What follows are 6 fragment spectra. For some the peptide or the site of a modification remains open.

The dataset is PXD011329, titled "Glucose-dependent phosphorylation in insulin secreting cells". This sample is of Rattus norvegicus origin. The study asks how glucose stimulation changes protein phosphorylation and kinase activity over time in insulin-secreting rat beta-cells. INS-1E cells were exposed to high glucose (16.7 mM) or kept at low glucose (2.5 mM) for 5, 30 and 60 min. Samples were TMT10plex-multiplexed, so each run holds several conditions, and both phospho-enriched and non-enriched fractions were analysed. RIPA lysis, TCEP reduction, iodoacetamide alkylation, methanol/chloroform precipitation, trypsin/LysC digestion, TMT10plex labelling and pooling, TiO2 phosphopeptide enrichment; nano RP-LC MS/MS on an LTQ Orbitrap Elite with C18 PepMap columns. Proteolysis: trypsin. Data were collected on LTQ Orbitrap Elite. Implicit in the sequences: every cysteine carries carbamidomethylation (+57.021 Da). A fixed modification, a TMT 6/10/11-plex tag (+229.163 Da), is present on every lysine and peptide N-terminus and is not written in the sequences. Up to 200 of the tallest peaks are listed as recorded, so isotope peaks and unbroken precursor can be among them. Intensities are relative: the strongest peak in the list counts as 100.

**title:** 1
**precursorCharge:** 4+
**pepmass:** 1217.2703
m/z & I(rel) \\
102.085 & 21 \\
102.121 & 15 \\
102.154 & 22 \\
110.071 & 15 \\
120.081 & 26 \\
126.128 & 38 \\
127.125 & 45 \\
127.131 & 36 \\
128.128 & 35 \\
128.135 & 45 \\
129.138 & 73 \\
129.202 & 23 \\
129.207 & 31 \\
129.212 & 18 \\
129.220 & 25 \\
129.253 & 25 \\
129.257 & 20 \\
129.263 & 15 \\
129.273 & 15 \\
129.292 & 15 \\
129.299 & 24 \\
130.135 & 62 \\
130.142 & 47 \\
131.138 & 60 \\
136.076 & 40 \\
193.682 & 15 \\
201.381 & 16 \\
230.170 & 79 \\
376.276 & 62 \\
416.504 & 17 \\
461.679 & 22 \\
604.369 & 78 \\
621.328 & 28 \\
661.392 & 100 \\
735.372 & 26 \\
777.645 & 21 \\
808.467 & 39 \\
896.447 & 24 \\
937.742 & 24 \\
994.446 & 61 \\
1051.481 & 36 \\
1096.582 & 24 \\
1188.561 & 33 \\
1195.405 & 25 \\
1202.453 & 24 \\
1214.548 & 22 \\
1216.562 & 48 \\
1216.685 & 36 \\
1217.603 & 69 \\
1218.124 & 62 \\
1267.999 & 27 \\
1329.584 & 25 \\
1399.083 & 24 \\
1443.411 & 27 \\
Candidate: not identified
Neutral mass: 4865.052 Da

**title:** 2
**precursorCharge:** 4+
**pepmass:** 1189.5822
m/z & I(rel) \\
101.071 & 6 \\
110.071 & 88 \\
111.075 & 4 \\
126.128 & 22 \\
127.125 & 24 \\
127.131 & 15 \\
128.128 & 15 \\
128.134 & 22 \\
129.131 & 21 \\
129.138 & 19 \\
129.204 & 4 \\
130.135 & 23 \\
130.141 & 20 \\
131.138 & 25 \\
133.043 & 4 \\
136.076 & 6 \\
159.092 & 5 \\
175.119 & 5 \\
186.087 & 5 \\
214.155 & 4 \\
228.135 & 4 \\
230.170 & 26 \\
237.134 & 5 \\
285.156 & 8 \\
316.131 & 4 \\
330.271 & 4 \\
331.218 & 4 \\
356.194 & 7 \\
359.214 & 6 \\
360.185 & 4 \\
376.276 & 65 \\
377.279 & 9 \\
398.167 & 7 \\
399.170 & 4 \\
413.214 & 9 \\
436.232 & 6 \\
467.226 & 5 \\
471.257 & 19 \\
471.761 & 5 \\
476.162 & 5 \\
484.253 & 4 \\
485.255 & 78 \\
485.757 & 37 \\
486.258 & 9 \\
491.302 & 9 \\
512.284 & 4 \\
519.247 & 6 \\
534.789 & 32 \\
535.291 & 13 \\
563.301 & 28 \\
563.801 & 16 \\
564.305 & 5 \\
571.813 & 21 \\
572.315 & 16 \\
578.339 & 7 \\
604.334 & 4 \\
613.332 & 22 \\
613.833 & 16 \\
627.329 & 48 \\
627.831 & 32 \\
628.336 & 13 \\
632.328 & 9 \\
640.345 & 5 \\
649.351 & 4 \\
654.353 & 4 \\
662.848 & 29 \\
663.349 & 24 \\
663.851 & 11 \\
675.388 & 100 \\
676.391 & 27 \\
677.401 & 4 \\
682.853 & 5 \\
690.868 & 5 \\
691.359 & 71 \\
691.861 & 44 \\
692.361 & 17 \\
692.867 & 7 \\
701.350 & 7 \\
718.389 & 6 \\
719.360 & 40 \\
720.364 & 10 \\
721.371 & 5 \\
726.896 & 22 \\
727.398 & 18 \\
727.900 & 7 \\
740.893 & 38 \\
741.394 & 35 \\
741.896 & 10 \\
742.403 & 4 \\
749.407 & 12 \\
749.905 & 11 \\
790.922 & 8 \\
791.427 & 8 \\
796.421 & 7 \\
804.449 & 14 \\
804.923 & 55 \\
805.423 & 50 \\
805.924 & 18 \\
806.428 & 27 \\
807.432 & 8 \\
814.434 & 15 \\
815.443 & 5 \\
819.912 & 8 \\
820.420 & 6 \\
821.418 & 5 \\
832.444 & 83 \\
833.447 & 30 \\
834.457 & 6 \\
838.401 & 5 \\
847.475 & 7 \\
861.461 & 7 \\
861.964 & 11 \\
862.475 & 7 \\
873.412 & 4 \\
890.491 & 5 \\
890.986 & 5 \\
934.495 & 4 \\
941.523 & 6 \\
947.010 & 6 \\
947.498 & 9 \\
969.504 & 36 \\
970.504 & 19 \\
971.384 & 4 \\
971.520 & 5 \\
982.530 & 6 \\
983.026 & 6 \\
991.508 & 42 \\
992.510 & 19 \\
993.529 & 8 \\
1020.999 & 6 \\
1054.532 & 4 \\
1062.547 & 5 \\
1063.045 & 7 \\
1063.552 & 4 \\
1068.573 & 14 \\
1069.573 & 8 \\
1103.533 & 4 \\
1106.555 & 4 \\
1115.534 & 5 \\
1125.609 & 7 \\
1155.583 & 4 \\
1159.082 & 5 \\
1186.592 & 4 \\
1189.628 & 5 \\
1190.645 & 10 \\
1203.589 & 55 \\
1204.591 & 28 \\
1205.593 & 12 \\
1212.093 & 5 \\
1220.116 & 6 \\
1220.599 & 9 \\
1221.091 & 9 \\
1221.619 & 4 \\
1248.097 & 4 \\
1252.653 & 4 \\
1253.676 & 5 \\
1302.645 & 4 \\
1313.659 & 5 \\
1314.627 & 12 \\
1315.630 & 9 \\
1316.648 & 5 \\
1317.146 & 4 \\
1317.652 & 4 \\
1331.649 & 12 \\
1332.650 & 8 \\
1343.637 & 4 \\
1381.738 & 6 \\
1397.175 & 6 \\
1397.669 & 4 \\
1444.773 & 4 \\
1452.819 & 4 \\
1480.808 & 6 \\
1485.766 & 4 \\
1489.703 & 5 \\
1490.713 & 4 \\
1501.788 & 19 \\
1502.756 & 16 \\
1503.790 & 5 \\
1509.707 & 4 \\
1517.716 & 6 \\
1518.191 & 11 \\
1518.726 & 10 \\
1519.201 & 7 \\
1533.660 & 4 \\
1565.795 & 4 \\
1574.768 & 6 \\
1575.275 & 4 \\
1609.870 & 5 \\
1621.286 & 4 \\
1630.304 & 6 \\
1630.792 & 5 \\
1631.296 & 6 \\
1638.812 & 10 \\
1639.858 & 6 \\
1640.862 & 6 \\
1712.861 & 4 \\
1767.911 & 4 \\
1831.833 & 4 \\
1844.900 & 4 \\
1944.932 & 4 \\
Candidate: unassigned
Neutral mass: 4754.300 Da

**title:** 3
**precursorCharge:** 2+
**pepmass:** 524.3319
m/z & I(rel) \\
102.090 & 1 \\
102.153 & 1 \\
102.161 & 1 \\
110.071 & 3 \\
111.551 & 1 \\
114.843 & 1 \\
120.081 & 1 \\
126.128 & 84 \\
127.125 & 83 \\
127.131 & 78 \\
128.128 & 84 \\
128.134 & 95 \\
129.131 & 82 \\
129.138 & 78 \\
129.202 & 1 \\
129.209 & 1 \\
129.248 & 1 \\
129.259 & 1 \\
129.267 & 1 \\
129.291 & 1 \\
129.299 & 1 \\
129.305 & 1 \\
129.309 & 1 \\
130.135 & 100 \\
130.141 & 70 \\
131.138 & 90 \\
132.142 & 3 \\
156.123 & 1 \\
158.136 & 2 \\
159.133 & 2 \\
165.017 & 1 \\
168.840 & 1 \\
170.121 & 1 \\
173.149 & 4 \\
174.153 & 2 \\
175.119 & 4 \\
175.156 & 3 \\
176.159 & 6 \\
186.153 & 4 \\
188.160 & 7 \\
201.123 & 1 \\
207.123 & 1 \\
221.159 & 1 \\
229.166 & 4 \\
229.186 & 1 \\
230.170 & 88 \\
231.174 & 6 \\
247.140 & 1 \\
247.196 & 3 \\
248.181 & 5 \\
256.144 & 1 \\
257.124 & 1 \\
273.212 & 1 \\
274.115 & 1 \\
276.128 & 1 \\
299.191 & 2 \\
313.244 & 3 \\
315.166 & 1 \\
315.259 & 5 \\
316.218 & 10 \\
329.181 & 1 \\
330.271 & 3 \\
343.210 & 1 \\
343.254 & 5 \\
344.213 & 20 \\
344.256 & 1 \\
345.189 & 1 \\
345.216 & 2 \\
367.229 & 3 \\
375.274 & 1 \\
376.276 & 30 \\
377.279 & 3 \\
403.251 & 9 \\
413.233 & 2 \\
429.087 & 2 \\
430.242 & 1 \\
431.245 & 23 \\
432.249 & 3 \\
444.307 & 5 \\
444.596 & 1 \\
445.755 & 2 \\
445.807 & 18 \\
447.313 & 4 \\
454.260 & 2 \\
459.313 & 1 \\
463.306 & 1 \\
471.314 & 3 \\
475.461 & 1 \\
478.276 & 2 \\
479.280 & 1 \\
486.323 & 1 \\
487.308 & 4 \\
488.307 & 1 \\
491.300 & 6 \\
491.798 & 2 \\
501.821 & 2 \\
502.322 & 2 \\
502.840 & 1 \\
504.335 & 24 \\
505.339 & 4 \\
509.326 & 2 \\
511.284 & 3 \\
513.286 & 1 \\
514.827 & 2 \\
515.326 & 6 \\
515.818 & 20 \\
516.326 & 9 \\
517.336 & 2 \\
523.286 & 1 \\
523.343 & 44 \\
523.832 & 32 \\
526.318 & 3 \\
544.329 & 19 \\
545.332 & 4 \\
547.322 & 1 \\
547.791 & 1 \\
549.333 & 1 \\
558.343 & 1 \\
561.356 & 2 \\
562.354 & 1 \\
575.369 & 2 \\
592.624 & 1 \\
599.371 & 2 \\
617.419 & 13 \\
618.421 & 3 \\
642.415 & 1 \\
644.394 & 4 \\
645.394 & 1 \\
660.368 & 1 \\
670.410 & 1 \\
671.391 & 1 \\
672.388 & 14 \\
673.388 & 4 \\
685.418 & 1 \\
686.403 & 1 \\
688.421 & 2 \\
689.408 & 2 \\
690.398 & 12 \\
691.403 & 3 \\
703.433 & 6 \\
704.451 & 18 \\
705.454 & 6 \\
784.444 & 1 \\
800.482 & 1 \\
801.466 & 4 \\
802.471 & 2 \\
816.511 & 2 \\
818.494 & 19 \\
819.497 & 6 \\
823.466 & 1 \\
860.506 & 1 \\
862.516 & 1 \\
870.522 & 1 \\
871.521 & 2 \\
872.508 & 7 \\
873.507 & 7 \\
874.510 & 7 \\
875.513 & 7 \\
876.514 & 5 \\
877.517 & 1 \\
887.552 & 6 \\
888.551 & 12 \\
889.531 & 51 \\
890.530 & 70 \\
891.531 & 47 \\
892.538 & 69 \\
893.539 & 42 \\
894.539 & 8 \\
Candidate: not identified
Neutral mass: 1046.649 Da

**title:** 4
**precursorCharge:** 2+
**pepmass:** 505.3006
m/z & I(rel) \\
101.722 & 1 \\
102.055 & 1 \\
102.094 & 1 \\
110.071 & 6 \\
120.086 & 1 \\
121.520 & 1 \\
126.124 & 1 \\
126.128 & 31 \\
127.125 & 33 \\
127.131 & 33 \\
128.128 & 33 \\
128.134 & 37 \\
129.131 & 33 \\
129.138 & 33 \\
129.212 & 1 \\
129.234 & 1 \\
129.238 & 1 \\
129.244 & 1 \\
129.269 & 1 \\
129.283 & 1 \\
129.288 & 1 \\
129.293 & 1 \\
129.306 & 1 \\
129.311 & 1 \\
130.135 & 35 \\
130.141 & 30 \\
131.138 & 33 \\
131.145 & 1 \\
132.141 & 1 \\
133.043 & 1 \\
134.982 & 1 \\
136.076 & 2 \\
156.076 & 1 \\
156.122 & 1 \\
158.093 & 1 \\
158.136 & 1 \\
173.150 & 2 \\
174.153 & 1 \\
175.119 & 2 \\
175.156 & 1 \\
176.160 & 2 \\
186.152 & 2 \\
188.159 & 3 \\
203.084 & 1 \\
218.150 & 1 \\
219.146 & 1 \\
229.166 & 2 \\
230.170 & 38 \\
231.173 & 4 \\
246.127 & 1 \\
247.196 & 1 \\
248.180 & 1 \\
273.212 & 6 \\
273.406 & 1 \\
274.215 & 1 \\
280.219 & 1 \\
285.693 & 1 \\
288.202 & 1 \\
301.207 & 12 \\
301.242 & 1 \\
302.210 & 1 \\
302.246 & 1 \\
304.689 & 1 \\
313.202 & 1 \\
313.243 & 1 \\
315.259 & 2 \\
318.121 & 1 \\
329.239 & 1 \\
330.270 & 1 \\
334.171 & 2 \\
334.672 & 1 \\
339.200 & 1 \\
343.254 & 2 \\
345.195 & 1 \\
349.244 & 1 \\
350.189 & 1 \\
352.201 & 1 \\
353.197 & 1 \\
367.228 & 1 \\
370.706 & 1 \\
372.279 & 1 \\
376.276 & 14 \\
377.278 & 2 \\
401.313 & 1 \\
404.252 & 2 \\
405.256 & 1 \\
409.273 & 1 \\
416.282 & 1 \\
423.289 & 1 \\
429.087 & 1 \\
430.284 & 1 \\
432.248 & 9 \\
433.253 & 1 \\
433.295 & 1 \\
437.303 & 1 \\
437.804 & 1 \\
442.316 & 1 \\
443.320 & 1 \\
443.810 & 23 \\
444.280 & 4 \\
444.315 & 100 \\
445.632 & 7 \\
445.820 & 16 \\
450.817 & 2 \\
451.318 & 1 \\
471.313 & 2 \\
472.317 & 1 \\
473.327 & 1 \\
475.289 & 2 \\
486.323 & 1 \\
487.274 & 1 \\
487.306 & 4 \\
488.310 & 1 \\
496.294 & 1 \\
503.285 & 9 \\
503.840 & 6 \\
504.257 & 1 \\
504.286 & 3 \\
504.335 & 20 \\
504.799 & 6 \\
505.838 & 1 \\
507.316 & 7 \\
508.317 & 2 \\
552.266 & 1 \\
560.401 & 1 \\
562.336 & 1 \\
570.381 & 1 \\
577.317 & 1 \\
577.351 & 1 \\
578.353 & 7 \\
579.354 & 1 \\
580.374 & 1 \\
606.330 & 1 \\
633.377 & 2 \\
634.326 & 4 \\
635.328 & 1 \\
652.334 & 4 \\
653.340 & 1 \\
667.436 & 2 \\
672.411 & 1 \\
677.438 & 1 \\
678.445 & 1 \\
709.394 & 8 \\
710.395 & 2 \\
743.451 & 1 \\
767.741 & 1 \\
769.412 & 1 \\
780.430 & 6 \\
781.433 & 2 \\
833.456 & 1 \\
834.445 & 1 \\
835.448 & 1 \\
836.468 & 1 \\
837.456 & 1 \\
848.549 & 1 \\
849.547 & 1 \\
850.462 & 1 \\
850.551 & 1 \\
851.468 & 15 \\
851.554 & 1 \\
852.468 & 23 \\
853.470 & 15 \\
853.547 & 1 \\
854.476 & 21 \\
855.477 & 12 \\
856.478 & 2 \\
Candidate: not identified
Neutral mass: 1008.587 Da

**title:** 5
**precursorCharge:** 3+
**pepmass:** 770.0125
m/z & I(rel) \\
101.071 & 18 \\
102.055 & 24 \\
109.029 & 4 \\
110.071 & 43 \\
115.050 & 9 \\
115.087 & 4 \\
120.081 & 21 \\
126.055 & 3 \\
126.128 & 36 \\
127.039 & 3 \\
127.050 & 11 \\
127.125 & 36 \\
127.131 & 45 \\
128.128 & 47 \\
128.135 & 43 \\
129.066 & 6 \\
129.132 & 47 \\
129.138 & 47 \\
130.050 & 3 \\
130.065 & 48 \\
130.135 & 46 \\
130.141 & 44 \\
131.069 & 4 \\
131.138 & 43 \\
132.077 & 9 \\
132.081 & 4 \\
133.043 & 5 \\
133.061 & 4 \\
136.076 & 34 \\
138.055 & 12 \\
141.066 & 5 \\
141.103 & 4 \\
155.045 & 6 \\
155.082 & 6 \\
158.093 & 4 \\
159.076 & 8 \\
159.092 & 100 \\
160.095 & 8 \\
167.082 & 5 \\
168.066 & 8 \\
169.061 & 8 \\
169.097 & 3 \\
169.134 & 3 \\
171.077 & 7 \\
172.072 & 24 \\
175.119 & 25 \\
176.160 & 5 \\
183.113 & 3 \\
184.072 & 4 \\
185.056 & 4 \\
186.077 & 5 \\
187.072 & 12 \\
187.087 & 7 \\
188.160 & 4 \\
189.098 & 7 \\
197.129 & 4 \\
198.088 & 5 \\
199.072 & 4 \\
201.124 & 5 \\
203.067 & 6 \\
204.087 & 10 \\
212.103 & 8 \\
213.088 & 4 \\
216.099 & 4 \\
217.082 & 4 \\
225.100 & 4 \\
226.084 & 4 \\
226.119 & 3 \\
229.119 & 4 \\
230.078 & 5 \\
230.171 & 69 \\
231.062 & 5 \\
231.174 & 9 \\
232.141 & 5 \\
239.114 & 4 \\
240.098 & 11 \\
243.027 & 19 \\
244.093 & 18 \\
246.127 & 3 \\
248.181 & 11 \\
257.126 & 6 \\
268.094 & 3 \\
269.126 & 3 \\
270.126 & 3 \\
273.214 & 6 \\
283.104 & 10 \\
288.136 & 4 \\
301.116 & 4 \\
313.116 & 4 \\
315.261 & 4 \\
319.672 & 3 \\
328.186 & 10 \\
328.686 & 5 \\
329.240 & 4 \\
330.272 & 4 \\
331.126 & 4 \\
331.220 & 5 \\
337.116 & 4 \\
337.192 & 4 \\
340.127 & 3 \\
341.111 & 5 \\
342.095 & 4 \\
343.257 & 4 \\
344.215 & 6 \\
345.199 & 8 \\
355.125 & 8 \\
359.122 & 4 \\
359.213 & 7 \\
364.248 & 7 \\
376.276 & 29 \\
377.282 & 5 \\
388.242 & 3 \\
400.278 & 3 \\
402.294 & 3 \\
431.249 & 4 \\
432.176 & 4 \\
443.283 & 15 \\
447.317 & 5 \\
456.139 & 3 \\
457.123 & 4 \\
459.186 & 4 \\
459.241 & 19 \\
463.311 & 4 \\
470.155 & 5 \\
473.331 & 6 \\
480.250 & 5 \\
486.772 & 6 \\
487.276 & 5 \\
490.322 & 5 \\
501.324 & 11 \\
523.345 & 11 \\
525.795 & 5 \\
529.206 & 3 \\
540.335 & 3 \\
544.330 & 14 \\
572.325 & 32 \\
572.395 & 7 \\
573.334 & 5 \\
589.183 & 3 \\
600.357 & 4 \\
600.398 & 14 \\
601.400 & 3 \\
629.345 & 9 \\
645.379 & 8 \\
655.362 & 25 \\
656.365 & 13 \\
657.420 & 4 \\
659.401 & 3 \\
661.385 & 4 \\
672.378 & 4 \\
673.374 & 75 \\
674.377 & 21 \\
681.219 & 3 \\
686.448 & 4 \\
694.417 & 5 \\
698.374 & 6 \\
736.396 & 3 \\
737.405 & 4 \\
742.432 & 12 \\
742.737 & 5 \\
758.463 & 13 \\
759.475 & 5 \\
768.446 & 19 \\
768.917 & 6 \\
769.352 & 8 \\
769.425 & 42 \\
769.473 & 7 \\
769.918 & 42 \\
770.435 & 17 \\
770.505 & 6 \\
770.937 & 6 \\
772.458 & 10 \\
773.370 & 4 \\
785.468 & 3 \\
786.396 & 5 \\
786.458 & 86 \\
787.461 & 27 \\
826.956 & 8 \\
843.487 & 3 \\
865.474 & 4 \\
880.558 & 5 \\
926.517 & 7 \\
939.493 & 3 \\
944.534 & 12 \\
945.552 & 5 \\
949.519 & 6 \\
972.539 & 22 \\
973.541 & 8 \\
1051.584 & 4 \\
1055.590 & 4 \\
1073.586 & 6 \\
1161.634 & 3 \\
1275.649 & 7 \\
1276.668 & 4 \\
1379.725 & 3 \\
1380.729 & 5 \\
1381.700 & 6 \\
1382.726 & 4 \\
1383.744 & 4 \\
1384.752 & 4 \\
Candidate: not identified
Neutral mass: 2307.016 Da

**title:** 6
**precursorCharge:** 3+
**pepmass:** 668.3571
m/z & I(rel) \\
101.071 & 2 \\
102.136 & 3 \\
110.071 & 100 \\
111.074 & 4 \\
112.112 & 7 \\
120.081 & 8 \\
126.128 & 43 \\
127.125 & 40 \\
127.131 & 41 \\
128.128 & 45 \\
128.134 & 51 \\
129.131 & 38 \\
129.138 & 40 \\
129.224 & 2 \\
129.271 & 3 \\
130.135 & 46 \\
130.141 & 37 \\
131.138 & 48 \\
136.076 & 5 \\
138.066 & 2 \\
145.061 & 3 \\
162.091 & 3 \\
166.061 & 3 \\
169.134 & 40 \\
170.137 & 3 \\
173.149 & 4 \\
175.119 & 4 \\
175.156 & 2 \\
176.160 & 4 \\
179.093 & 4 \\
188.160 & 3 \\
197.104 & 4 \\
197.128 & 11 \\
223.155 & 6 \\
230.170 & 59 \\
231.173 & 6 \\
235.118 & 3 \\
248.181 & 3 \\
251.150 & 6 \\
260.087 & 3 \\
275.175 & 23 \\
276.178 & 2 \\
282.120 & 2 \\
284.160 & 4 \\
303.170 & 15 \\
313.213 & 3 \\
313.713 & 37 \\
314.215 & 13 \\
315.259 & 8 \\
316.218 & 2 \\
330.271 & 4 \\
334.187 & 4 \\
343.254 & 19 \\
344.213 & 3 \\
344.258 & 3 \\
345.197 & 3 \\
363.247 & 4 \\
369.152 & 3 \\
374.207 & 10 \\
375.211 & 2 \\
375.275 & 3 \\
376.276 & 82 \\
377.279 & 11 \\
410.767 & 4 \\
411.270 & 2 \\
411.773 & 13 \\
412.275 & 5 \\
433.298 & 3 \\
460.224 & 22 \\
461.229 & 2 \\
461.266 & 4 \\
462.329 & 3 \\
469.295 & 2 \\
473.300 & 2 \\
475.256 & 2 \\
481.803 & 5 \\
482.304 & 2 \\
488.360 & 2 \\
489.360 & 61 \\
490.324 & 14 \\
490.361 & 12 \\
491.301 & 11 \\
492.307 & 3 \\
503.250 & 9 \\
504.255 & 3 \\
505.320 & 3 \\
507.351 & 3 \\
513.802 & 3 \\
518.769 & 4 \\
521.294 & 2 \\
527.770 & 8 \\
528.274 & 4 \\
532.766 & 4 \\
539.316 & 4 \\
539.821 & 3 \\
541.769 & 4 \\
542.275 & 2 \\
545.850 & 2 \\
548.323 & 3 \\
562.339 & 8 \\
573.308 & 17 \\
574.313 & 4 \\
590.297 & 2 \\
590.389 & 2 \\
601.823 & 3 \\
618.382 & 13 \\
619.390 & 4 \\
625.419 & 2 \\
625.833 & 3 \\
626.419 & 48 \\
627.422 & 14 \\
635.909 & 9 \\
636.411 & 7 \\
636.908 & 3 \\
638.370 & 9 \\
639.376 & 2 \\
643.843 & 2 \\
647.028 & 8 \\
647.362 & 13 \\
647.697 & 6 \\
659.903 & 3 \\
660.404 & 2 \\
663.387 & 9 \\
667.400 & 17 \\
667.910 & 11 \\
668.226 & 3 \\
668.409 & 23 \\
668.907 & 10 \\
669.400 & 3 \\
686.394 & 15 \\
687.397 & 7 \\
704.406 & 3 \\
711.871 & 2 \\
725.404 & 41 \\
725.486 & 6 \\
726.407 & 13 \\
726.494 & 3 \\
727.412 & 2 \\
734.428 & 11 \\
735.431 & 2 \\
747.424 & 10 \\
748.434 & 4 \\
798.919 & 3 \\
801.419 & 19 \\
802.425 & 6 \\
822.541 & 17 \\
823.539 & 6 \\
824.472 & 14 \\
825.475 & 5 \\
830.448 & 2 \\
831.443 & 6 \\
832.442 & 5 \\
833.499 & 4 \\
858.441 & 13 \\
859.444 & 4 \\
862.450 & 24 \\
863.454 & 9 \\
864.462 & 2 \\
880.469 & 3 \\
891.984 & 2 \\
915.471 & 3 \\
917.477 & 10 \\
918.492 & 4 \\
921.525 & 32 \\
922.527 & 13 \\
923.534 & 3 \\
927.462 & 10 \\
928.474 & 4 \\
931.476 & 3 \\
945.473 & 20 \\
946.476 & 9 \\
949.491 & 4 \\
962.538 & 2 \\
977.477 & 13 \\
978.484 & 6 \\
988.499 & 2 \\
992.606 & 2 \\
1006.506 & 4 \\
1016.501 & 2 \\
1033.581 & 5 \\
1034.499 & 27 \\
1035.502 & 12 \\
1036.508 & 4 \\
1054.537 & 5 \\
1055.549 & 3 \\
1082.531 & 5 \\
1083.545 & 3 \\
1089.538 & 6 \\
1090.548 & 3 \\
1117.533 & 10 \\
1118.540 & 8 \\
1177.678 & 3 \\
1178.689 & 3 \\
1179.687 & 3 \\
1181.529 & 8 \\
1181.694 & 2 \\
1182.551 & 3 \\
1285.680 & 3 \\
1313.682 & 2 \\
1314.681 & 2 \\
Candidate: no peptide assigned
Neutral mass: 2002.049 Da